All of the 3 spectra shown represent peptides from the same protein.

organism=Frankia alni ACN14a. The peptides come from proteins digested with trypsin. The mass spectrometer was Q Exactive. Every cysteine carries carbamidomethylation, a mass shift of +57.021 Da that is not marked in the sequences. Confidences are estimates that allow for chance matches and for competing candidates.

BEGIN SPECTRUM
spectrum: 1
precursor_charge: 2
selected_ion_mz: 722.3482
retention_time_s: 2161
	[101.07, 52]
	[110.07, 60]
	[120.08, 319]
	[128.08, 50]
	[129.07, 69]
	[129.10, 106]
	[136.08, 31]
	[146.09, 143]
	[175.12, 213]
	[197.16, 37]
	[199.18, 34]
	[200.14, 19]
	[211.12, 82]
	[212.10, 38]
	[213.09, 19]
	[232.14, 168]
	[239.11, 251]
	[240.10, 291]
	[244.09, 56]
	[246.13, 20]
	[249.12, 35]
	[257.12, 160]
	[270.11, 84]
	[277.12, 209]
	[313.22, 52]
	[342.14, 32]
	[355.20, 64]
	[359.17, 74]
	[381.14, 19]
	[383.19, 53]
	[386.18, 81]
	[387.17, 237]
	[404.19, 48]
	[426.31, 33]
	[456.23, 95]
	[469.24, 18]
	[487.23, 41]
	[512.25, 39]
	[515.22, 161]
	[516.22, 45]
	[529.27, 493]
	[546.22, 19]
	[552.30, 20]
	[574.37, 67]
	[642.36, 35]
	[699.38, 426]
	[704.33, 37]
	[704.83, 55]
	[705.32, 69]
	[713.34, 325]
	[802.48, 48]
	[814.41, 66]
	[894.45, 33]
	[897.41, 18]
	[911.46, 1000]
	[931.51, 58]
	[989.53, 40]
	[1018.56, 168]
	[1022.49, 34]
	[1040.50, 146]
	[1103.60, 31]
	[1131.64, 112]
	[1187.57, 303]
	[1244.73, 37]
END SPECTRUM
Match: QQFEPDGLPAEGR
Estimated confidence: high
Assigned peaks:
y1	175.12
y2	232.14
y5	529.27
y6	642.36
y7	699.38
y8	814.41
y9	911.46
y9^2	456.23
y10	1040.50
y11	1187.57
b2	257.12
b3	404.19
y5-NH3	512.25
y10-H2O	1022.49
b2-H2O	239.11
b2-NH3	240.10
b3-H2O	386.18
b3-NH3	387.17
b4-H2O	515.22
b8-H2O	897.41
a1	101.07
parent-H2O^2	713.34
int PD	213.09
int FE-CO	249.12
int PDG	270.11
int FE	277.12
int PDGL	383.19
imm. F	120.08

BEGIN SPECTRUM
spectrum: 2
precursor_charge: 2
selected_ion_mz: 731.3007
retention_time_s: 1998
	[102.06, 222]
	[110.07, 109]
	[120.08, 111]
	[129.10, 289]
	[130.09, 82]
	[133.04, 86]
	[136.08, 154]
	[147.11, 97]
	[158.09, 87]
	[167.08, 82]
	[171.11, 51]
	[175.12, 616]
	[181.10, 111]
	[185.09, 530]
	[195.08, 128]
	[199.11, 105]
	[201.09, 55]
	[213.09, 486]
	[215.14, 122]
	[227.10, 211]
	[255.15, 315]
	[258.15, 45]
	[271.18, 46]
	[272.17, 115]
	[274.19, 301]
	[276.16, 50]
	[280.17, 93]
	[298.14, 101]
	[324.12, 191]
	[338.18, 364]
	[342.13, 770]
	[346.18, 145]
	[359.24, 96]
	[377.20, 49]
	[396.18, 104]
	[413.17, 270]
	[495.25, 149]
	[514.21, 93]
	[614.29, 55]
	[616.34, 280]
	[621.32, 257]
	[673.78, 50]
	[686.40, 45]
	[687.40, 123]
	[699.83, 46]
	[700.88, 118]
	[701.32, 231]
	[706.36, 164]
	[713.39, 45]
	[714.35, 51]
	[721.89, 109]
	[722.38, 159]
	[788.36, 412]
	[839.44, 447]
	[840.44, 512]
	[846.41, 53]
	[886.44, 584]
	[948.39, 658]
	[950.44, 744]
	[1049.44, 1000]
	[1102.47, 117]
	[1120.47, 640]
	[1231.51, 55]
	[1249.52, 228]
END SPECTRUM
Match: DPEATCSSFEYR
Estimated confidence: high
Assigned peaks:
y1	175.12
y2	338.18
y4	614.29
y5	701.32
y6	788.36
y7	948.39
y8	1049.44
y9	1120.47
y10	1249.52
y11^2	673.78
b2	213.09
b3	342.13
b4	413.17
b5	514.21
y1-NH3	158.09
y9-H2O	1102.47
y10-H2O	1231.51
b2-H2O	195.08
b3-H2O	324.12
a2	185.09
int PE-CO	199.11
int EA	201.09
int PE	227.10
int PEA	298.14
imm. E	102.06
imm. F	120.08
imm. C(cam)	133.04
imm. Y	136.08

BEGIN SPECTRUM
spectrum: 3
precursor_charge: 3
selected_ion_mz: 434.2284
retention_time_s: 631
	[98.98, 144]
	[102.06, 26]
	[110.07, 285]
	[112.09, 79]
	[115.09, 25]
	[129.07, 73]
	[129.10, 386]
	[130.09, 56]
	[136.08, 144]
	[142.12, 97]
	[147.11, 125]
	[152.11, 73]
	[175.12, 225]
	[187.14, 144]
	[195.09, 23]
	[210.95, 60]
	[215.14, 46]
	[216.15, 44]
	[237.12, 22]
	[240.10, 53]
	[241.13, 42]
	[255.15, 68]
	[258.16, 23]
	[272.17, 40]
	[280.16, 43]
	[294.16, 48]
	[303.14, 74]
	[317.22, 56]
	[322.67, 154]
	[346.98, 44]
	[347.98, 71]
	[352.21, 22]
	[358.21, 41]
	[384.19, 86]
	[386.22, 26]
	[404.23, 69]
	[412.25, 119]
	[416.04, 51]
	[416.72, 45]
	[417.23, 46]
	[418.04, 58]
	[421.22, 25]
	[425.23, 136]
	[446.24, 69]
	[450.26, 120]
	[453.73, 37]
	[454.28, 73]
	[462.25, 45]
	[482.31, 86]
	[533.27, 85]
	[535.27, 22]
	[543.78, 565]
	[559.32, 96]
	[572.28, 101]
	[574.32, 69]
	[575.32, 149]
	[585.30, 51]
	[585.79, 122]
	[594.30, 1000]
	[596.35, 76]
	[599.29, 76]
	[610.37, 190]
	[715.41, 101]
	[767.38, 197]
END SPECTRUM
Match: LTYRPHEQTR
Estimated confidence: high
Assigned peaks:
y1	175.12
y3	404.23
y4	533.27
y6	767.38
y6^2	384.19
y7^2	462.25
y8^2	543.78
y9^2	594.30
b2	215.14
y2-H2O	258.16
y3-H2O	386.22
y7-NH3^2	453.73
y9-H2O^2	585.30
y9-NH3^2	585.79
a2	187.14
int YRP	417.23
int TYR	421.22
imm. E	102.06
imm. H	110.07
imm. R-NH3	112.09
imm. Y	136.08

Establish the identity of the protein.
Uncharacterized protein (FRAAL0872, Q0RSC4).

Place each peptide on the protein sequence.
DPEATCSSFEYR (219-230), QQFEPDGLPAEGR (277-289), LTYRPHEQTR (321-330).

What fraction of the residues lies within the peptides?
35 of its 703 residues (5%).